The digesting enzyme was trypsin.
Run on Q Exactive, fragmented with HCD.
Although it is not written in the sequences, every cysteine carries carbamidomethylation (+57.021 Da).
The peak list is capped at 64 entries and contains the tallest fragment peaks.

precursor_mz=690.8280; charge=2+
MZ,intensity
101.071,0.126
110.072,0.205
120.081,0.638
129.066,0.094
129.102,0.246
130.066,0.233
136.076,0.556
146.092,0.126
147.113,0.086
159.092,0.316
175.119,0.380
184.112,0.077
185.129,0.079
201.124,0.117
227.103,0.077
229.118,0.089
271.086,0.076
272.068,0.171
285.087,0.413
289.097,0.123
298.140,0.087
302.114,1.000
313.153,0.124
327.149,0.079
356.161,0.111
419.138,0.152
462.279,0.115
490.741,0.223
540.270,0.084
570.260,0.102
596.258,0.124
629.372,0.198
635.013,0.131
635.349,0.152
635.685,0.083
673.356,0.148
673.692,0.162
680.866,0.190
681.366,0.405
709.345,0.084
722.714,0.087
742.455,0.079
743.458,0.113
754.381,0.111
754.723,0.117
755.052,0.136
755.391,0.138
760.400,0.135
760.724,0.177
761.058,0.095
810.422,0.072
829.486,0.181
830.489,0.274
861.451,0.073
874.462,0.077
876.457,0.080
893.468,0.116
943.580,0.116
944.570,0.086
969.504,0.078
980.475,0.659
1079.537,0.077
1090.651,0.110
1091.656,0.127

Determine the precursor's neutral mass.
1379.641 Da. Working: subtract the proton mass 1.00728 from the m/z, then multiply by 2.

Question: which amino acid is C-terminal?
Lysine, written K.

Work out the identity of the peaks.
* 147.113 = y1
* 570.260 = y4
* 754.381 = y6
* 980.475 = y8
* 490.741 = y8^2
* 1079.537 = y9
* 540.270 = y9^2
* 302.114 = b2
* 129.102 = y1-H2O
* 298.140 = int PEA
* 136.076 = Imm-Y
* 159.092 = Imm-W

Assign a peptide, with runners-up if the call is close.
WDVPEAIEYMK [firm]

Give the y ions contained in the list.
y1, y4, y6, y8 and y9.

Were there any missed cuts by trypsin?
Missed cleavages: none.

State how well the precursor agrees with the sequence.
The deviation from the calculated m/z of 690.8288 is -1.2 ppm.